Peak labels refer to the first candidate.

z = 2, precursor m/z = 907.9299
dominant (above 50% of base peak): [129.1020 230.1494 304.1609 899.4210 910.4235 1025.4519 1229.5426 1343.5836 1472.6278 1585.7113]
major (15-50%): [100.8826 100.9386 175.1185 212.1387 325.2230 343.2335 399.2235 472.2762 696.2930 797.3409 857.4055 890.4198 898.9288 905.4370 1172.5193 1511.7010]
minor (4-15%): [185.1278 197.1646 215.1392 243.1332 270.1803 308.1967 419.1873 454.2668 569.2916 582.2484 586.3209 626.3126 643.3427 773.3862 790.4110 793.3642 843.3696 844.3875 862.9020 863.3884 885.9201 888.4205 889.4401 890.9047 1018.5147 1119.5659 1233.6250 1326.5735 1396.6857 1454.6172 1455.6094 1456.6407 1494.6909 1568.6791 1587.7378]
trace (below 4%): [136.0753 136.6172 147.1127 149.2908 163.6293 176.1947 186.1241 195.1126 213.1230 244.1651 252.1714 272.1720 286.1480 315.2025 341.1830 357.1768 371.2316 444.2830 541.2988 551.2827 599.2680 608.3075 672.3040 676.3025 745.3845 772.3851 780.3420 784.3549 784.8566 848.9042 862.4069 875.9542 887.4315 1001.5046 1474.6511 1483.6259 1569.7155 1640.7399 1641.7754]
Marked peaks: 304.1609 y2, 1585.7113 y13, 1343.5836 y11, 1472.6278 y12, 1229.5426 y10, 230.1494 b2, 899.4210 prec-NH3(2+), 910.4235 y7, 1025.4519 y8, 797.3409 y6, 343.2335 b3, 898.9288 prec-H2O(2+), 1172.5193 y9, 1511.7010 b13, 472.2762 b4, 175.1185 y1, 696.2930 y5, 325.2230 b3-H2O, 905.4370 b8, 857.4055 y14(2+), 212.1387 b2-H2O, 586.3209 b5, 419.1873 y3, 1455.6094 y12-NH3, 582.2484 y4, 1454.6172 y12-H2O, 1018.5147 b9, 569.2916 b5-NH3, 790.4110 b7, 243.1332 internal LE, 1568.6791 y13-NH3, 626.3126 b6-NH3, 793.3642 y13(2+), 773.3862 b7-NH3, 643.3427 b6, 1119.5659 b10, 454.2668 b4-H2O, 215.1392 internal LT, 357.1768 internal LEN, 784.8566 y13-H2O(2+)+i, 213.1230 b2-NH3, 371.2316 internal KLE, 1640.7399 b14, 608.3075 b11-H2O(2+), 286.1480 y2-H2O, 444.2830 a4, 784.3549 y13-H2O(2+), 551.2827 b10-H2O(2+), 887.4315 b8-H2O, 136.0753 immonium Y
Top candidate: TKLENGFDLTNYDER
Reliability: high
Chemical formula: C78H119N21O29; Calculated mass: 1813.8483 Da; Mass error: -1.7 ppm

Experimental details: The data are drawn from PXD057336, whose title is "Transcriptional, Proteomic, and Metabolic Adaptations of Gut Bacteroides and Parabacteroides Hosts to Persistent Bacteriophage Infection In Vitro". Enzyme used for proteolysis: trypsin. Data were collected with HCD fragmentation on Orbitrap Exploris 480.